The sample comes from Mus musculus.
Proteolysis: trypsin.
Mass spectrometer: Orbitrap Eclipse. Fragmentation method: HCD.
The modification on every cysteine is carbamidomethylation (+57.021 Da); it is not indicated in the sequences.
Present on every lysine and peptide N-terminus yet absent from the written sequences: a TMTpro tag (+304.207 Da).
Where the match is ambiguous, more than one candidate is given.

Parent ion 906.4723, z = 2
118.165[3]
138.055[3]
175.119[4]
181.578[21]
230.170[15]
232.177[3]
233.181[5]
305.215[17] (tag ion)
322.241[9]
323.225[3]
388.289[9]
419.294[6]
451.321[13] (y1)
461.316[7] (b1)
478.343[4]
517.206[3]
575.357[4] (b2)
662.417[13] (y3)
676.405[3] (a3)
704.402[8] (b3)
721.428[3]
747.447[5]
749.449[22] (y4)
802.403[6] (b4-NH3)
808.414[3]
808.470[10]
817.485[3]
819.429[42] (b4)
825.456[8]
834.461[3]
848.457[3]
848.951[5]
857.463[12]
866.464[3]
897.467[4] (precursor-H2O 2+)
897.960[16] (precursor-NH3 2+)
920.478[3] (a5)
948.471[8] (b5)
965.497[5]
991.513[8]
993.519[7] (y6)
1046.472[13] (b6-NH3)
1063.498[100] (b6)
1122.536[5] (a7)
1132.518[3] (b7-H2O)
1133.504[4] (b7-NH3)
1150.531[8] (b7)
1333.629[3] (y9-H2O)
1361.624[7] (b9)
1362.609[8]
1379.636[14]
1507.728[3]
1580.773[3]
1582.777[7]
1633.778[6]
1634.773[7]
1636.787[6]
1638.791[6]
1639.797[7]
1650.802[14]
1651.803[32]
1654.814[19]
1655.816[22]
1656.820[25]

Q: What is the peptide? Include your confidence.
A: RNEDEDSPNK [99%]

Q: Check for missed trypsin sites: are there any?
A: The peptide has 1, after R1.

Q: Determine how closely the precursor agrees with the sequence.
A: m/z (calc) = 906.4726; error = -0.3 ppm.